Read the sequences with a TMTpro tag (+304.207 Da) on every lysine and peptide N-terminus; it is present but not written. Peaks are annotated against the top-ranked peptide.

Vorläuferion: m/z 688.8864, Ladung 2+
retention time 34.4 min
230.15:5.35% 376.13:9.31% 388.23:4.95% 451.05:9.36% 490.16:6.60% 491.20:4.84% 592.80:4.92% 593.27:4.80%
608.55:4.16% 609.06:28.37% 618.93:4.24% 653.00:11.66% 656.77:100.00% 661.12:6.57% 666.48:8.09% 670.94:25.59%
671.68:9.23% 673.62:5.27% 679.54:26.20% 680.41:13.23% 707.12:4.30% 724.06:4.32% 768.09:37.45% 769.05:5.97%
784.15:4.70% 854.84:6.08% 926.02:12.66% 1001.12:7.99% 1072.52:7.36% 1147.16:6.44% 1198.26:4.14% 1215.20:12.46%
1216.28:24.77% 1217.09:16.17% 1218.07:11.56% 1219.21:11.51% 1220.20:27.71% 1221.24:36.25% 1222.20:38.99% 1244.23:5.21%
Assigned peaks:
451.05: y1
609.06: y3
724.06: y4
1001.12: y6
376.13: b1
490.16: b2
653.00: b3
768.09: b4
926.02: b6
707.12: y4-17
679.54: p-18(2+)
769.05: b4 M+1
Possible peptides:
1) ANYDSAK, very likely, 95%
Mods: only the fixed ones
Calculated mass: 1375.7593 Da
Mass error: -0.7 ppm
Bonds covered: 5 of 6
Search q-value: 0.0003
Precursor neutral mass: 1375.758 Da
Order taken from the database: S5-A6

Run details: The sample was obtained from Bacillus phage SPO1. Experimental condition: material: phage-infected cell lysate; extract: soluble protein after heat treatment (PISA); multiplexed conditions: buffer control, 3′3′-cGAMP 200 µM, 3′3′-cGG 200 µM; heat gradient 48–58 °C. The protein sample was treated with trypsin for digestion. MS instrument: Orbitrap Eclipse | fragmentation: CID. Fragment masses are of low resolution, good to about 0.5 m/z.